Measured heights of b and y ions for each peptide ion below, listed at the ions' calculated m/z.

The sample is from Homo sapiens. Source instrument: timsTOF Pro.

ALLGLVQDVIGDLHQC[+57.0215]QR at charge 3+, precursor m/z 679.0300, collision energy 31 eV
{355.234, 407} (b4)
{463.208, 342} (y3)
{468.318, 700} (b5)
{507.233, 831} (y8 2+)
{591.267, 489} (y4)
{728.326, 326} (y5)
{734.852, 999} (y12 2+)
{784.386, 445} (y13 2+)
{841.410, 380} (y6)
{869.439, 326} (y15 2+)
{925.981, 310} (y16 2+)
{956.437, 657} (y7)
{1013.458, 348} (y8)
{1126.542, 358} (y9)

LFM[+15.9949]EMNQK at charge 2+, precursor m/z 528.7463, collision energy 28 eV
{275.171, 381} (y2)
{389.214, 999} (y3)
{520.255, 372} (y4)
{649.297, 454} (y5)
{782.321, 391} (b6)
{796.333, 391} (y6)
{943.401, 372} (y7)

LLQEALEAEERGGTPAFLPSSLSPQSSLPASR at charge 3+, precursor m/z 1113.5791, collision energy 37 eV
{430.241, 340} (y4)
{543.325, 442} (y5)
{630.357, 634} (y6)
{668.398, 551} (b6)
{707.370, 960} (y14 2+)
{763.912, 384} (y15 2+)
{921.491, 423} (y18 2+)
{963.502, 487} (b18 2+)
{1099.060, 999} (b21 2+)
{1142.616, 205} (y11)
{1155.602, 301} (b22 2+)
{1171.609, 352} (y23 2+)
{1199.118, 301} (b23 2+)
{1311.674, 474} (b25 2+)